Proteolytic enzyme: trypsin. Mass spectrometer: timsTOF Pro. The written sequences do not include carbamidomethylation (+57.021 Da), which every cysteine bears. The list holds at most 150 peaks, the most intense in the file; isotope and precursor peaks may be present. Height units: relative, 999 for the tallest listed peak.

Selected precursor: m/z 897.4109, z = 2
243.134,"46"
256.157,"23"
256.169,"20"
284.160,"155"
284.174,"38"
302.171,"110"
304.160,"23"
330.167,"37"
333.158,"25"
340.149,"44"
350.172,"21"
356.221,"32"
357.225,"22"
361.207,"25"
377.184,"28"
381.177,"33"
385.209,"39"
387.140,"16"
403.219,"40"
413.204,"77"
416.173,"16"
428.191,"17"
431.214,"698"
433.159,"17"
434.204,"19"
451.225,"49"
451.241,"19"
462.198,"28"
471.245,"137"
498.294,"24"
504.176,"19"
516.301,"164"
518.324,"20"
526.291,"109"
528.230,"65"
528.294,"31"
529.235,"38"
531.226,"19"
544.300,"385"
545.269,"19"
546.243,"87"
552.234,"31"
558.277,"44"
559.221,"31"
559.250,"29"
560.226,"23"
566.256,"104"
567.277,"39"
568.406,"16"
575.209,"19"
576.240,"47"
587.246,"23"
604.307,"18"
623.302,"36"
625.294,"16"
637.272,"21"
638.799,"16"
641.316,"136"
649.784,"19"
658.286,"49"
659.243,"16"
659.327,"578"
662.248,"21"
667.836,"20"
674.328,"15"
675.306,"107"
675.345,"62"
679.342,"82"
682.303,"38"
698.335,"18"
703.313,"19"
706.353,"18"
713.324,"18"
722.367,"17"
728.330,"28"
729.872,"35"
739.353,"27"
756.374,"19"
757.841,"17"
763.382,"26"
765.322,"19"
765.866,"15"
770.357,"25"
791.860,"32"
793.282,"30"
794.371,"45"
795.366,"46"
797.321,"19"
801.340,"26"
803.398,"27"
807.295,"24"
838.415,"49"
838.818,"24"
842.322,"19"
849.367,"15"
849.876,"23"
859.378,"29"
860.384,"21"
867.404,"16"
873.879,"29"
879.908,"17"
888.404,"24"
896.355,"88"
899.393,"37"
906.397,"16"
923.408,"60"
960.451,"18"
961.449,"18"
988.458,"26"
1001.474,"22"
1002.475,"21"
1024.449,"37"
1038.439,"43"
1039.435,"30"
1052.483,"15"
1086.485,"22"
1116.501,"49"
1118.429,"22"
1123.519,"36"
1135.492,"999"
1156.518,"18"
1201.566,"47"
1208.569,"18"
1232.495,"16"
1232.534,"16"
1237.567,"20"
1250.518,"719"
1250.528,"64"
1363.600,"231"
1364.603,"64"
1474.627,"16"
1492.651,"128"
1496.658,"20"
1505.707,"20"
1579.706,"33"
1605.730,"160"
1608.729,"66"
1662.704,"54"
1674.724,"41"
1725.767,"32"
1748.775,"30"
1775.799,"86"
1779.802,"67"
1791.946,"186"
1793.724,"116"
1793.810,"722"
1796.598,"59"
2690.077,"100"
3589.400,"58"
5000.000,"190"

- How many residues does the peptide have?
  The peptide is 15 residues long.

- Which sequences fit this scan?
  * TSLEIDPDEDLDFER [99%]

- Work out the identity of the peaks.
  y2 304.160 | y3 451.225 | y4 566.256 | y5 679.342 | y6 794.371 | y7 923.408 | y8 1038.439 | y9 1135.492 | y10 1250.518 | y11 1363.600 | y11²⁺ 682.303 | y12 1492.651 | y13 1605.730 | b3 302.171 | b4 431.214 | b5 544.300 | b6 659.327 | b7 756.374 | y3-NH3 434.204 | y9-H2O²⁺ 559.250 | y10-H2O 1232.495 | y12-H2O 1474.627 | b3-H2O 284.160 | b4-H2O 413.204 | b5-H2O 526.291 | b6-H2O 641.316 | a4 403.219 | a5 516.301 | parent-H2O²⁺ 888.404 | parent 1793.810 | internal LE 243.134 | internal SLE 330.167 | internal LEI 356.221 | internal LEID 471.245 | y8 13C 1039.435 | y11 13C 1364.603

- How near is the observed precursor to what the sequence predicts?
  The theoretical m/z is 897.4074, which gives an error of +3.9 ppm.

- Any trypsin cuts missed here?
  No, none.

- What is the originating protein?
  Uncharacterized protein (EDS130_LOCUS8738, A0A813Y4E3, Adineta ricciae), residues 328 to 342; number of other genes with the same peptide: 2.